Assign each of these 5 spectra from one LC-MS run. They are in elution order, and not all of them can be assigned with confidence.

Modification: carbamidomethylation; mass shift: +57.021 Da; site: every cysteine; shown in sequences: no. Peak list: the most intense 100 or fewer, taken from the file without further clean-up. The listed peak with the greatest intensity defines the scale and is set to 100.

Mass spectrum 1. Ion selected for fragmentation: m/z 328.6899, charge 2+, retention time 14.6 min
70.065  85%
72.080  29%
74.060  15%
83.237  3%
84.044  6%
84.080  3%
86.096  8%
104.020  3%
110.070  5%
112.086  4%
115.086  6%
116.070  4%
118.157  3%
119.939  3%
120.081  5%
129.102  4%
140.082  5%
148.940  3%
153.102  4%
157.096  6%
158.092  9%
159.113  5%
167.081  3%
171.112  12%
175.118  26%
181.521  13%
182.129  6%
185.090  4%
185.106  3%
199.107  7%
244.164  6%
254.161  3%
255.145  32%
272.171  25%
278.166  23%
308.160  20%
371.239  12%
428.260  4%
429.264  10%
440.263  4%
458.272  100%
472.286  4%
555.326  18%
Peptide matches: {"GLPANGK": "low"}
Observed mass: 655.365 Da
Labelled peaks: P immonium at 70.07 | K-NH3 immonium at 84.08 | L/I immonium at 86.10 | y1-H2O at 129.10 | b2-H2O at 153.10 | b2 at 171.11

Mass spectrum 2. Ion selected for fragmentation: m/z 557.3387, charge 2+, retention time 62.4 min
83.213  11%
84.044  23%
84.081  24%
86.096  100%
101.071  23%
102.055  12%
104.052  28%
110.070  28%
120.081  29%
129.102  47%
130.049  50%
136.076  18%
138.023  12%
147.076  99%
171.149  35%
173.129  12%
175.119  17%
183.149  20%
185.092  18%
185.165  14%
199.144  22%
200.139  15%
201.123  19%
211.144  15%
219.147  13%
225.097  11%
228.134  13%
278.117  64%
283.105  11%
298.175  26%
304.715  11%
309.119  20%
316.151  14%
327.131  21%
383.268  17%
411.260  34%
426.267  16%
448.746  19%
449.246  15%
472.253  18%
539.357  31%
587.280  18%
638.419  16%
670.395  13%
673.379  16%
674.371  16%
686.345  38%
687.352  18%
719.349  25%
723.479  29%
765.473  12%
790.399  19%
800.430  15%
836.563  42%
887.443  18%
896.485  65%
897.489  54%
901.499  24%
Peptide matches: {"VVVKPSLIMQ": "fairly high"}
Modified residues: none
Molecular formula: C51H92N12O13S
Monoisotopic mass: 1112.6628 Da
From protein: Rhoptry protein ROP9 (ROP9, S8F3X8)
Observed mass: 1112.663 Da
Labelled peaks: Q-NH3 immonium at 84.04 | K-NH3 immonium at 84.08 | L/I immonium at 86.10 | Q immonium at 101.07 | M immonium at 104.05 | y1-NH3 at 130.05 | y1 at 147.08 | a2 at 171.15 | b2 at 199.14 | y2 at 278.12 | int(PSL) at 298.18 | int(PSLI) at 411.26 | b7 at 723.48 | b8 at 836.56

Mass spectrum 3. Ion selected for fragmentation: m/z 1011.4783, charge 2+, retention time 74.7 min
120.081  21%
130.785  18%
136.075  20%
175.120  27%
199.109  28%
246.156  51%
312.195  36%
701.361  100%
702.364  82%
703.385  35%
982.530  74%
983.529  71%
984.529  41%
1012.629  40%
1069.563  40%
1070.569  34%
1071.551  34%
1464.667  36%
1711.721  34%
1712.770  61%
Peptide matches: {"TPISCSCFSPALPVGSDAR": "fairly high"}
Modified residues: only the fixed ones
Molecular formula: C85H136N24O29S2
Monoisotopic mass: 2020.9346 Da
From protein: WD domain, G-beta repeat-containing protein (TGME49_228100, S8EXY8)
Observed mass: 2020.942 Da
Labelled peaks: F immonium at 120.08 | y1 at 175.12 | b2 at 199.11 | y2 at 246.16 | b3 at 312.20 | y7 at 701.36 | y7 13C at 702.36 | y10 at 982.53 | y10 13C at 983.53 | y10 13C2 at 984.53 | y11 at 1069.56 | y11 13C at 1070.57

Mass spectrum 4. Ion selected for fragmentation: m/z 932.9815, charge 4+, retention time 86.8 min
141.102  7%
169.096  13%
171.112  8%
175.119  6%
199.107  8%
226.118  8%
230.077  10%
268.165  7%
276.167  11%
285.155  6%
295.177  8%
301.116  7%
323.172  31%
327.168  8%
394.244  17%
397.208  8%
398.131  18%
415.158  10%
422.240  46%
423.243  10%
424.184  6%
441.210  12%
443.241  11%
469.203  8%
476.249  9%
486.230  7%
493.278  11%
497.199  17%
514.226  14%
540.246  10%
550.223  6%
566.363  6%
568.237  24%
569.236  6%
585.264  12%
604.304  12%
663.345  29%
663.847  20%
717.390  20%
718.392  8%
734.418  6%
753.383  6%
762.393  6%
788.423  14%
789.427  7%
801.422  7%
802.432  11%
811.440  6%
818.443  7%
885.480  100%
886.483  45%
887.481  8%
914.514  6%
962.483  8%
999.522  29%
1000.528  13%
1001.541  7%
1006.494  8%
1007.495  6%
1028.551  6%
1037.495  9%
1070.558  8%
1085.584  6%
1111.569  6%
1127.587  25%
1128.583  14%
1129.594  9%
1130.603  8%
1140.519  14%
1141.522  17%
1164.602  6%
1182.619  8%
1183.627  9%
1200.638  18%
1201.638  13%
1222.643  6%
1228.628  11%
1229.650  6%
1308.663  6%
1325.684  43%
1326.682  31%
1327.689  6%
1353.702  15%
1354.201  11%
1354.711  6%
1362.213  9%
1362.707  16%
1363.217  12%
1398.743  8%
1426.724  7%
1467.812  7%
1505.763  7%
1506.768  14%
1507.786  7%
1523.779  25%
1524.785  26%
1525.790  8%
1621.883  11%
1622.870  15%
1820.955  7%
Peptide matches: {"DNAGGVAPGPAVPALDPVHAINTAPTPTGANPALQAETR": "high"}
Modified residues: none
Molecular formula: C161H258N48O54
Monoisotopic mass: 3727.8918 Da
From protein: AP2 domain transcription factor AP2IX-8 (AP2IX8, S8EVH8)
Observed mass: 3727.897 Da
Labelled peaks: int(AP-CO) at 141.10 | int(AP) at 169.10 | int(VA) at 171.11 | y1 at 175.12 | int(PT) at 199.11 | int(APG) at 226.12 | b2 at 230.08 | int(VAP) at 268.17 | y2 at 276.17 | int(AGGV) at 285.16 | b3 at 301.12 | int(APGP) at 323.17 | int(PTGA) at 327.17 | int(PALD) at 397.21 | b5-NH3 at 398.13 | b5 at 415.16 | int(PGPAV) at 422.24 | int(PGPAV) 13C at 423.24 | int(PTGAN) at 441.21 | y8++ at 443.24 | y4 at 476.25 | a6 at 486.23 | b6-NH3 at 497.20 | b6 at 514.23 | b7-NH3 at 568.24 | b7-NH3 13C at 569.24 | b7 at 585.26 | y5 at 604.30 | y13++ at 663.35 | y13++ 13C at 663.85 | y6 at 717.39 | y6 13C at 718.39 | y15-H2O++ at 753.38 | y15++ at 762.39 | y7 at 788.42 | y7 13C at 789.43 | y8 at 885.48 | y8 13C at 886.48 | y8 13C2 at 887.48 | y9 at 999.52 | y9 13C at 1000.53 | b12 at 1006.49 | b12 13C at 1007.50 | y10 at 1070.56 | y11 at 1127.59 | y11 13C at 1128.58 | y11 13C2 at 1129.59 | y11 13C3 at 1130.60 | y12 at 1228.63 | y13-NH3 at 1308.66 | y13 at 1325.68 | y13 13C at 1326.68 | y13 13C2 at 1327.69 | y27-NH3++ at 1353.70 | y27-NH3++ 13C at 1354.20 | y27-NH3++ 13C2 at 1354.71 | y27++ at 1362.21 | y27++ 13C at 1362.71 | y27++ 13C2 at 1363.22 | y14 at 1426.72 | y15-H2O at 1505.76 | b33++ at 1506.77 | y15 at 1523.78 | y15 13C at 1524.79 | y15 13C2 at 1525.79

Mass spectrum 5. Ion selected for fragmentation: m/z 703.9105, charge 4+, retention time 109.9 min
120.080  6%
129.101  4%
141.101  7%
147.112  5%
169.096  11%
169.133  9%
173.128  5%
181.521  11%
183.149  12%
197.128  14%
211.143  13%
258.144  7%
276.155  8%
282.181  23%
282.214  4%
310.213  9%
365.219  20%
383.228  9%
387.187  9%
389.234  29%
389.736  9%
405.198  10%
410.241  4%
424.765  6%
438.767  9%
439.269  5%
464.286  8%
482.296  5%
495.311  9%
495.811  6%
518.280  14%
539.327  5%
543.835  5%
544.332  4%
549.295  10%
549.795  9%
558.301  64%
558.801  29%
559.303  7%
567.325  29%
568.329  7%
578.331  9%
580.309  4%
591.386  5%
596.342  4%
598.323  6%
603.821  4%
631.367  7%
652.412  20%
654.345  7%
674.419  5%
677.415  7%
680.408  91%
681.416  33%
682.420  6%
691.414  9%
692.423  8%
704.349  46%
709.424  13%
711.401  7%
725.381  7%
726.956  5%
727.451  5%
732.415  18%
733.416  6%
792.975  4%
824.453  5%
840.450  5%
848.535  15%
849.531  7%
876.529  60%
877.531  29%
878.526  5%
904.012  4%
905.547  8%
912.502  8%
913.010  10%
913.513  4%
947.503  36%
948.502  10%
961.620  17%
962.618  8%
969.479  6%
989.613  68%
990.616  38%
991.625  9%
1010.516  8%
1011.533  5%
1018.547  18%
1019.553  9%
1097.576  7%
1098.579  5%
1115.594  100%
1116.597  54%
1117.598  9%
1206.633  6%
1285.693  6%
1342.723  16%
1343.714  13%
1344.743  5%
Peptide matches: {"ERLPAIPVLPLATVGGLPASQTLIEEK": "high"}
Modified residues: none
Molecular formula: C128H218N32O38
Monoisotopic mass: 2811.6110 Da
From protein: Alveolin domain containing intermediate filament IMC14 (ALV9, A0A125YGR4)
Observed mass: 2811.613 Da
Labelled peaks: y1-H2O at 129.10 | int(PA-CO) at 141.10 | y1 at 147.11 | int(PA) at 169.10 | int(PV-CO) at 169.13 | int(LP-CO) at 183.15 | int(PV) at 197.13 | int(LP) at 211.14 | y2-H2O at 258.14 | y2 at 276.16 | int(LPA) at 282.18 | int(IPV) at 310.21 | int(PLAT) at 383.23 | y3-H2O at 387.19 | b7++ at 389.23 | b7++ 13C at 389.74 | y3 at 405.20 | b8++ at 438.77 | b8++ 13C at 439.27 | int(PLATV) at 482.30 | b9++ at 495.31 | b9++ 13C at 495.81 | y4 at 518.28 | a5 at 539.33 | b10++ at 543.84 | b10++ 13C at 544.33 | y10-H2O++ at 549.30 | y10-H2O++ 13C at 549.80 | y10++ at 558.30 | y10++ 13C at 558.80 | y10++ 13C2 at 559.30 | b5 at 567.33 | b5 13C at 568.33 | int(PAIPVL) at 591.39 | int(PASQTL) at 598.32 | y5 at 631.37 | a6 at 652.41 | b13-H2O++ at 677.42 | b6 at 680.41 | b6 13C at 681.42 | b6 13C2 at 682.42 | b14-H2O++ at 726.96 | b14-NH3++ at 727.45 | y6 at 732.42 | y6 13C at 733.42 | b16++ at 792.98 | a8 at 848.54 | a8 13C at 849.53 | b8 at 876.53 | b8 13C at 877.53 | y18++ at 912.50 | y18++ 13C at 913.01 | y18++ 13C2 at 913.51 | y8 at 947.50 | y8 13C at 948.50 | a9 at 961.62 | a9 13C at 962.62 | b9 at 989.61 | b9 13C at 990.62 | b9 13C2 at 991.63 | y9 at 1018.55 | y9 13C at 1019.55 | y10-H2O at 1097.58 | y10-H2O 13C at 1098.58 | y10 at 1115.59 | y10 13C at 1116.60 | y10 13C2 at 1117.60 | y12 at 1285.69 | y13 at 1342.72

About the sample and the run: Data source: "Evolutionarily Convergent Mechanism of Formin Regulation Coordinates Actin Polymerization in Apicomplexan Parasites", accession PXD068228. This one is from Toxoplasma gondii ME49. Sample conditions: strain: ME49; extract: in-gel tryptic digest. Digest: trypsin. The mass spectrometer used for acquisition was Orbitrap Eclipse.